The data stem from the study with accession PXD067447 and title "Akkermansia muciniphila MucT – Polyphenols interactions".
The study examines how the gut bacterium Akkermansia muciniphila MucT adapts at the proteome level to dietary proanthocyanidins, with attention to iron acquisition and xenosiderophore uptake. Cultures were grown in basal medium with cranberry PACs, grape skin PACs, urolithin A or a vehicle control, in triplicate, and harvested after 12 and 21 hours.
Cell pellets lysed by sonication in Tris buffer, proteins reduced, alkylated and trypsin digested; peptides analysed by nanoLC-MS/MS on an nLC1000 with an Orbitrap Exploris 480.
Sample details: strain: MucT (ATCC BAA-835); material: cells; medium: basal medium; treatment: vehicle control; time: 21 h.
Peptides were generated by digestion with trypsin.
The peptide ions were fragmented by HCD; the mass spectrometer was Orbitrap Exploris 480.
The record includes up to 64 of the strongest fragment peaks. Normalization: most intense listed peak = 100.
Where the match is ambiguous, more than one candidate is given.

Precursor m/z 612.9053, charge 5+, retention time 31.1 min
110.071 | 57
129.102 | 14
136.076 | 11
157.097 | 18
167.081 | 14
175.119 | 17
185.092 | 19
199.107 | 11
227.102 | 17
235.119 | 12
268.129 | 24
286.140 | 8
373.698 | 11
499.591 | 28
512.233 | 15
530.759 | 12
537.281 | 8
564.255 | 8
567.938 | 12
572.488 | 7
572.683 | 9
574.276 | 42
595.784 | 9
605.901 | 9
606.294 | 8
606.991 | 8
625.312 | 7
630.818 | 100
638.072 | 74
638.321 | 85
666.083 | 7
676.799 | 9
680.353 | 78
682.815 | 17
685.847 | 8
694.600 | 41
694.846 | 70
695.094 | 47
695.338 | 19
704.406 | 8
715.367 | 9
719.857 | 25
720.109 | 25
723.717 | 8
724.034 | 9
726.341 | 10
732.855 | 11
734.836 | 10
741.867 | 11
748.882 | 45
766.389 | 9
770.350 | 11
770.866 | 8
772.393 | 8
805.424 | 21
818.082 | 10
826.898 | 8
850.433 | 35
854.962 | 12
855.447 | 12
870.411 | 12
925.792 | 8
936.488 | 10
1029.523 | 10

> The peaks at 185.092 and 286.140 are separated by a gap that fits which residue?
The difference is 101.048, which corresponds to threonine (T), residue mass 101.048.

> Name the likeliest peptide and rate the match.
PSTPEPHEQWYVLHVLSGQENSVRDR [confident]

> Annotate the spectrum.
110.071 imm. H, 136.076 imm. Y, 157.097 a2, 167.081 b2-H2O, 175.119 y1, 185.092 b2, 199.107 int(TP), 227.102 int(PE), 235.119 int(PH), 268.129 b3-H2O, 286.140 b3, 373.698 y6++, 499.591 y13+++, 512.233 b5, 530.759 y9++, 537.281 y14+++, 567.938 b14+++, 574.276 y10++, 630.818 y11++, 676.799 b11++, 680.353 y12++, 726.341 b12++, 748.882 y13++, 772.393 y19+++, 805.424 y14++, 818.082 y20+++, 850.433 y21+++, 854.962 y15++, 925.792 y23+++, 936.488 y16++

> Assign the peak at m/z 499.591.
The peak at m/z 499.591 belongs to y13+++, i.e. the last 13 residues (HVLSGQENSVRDR), charge 3+.